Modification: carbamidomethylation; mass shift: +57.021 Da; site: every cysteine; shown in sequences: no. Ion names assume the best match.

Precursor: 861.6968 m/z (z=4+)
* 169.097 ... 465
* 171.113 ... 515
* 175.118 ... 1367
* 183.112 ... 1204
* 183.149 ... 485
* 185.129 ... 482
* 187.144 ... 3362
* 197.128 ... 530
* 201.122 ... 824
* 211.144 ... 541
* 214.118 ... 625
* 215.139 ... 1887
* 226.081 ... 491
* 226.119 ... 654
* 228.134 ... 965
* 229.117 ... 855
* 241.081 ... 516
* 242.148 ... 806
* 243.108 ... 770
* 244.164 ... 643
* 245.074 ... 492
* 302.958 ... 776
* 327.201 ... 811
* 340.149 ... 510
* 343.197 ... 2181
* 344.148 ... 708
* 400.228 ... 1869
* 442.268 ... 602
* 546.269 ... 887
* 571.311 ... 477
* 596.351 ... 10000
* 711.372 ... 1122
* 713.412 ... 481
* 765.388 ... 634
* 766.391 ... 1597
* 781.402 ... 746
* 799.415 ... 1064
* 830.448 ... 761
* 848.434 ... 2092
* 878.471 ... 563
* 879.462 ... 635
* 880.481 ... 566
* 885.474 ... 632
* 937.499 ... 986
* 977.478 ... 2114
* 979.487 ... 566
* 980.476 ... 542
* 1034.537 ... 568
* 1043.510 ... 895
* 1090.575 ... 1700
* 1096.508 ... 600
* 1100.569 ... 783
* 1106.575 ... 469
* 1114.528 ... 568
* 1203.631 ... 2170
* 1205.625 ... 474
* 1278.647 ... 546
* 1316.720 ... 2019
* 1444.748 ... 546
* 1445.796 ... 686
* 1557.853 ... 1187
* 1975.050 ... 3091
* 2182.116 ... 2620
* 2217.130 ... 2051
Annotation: y1 (175.118) | y3 (400.228) | y5 (596.351) | y6 (711.372) | y7 (848.434) | y8 (977.478) | y9 (1090.575) | y10 (1203.631) | y11 (1316.720) | y13 (1557.853) | y16(2+) (937.499) | y17 (1975.050) | y19 (2217.130) | y27(3+) (1034.537) | b2 (215.139) | b3 (343.197) | b4 (442.268) | b5 (571.311) | b7 (799.415) | b10 (1114.528) | y15-NH3(2+) (885.474) | y19-NH3(2+) (1100.569) | b2-H2O (197.128) | b7-H2O (781.402) | b10-H2O (1096.508) | a2 (187.144) | internal AI (185.129) | internal VE-CO (201.122) | internal PQ (226.119) | internal QV (228.134) | internal VE (229.117) | internal LQ (242.148) | internal NQ (243.108) | internal ED (245.074)
Suggested sequence: TLQVEEVEDAINQTSQTLQLLIEHDPVPQR
Probability: 99%
Other candidates: none
Formula: C148H243N41O53
Calculated monoisotopic mass: 3442.7580 Da
Precursor mass error: +0.0 ppm
Explained intensity: 70%
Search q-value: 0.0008
Neutral mass: 3442.758 Da

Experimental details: Species sampled: Cricetulus griseus. Experimental condition: strain: CHO cells; material: cells; extract: membrane fraction. Proteolysis: trypsin. The mass spectrometer used for acquisition was Q Exactive HF. Where isotope peaks gave a fragment's charge, it was converted to its singly charged m/z.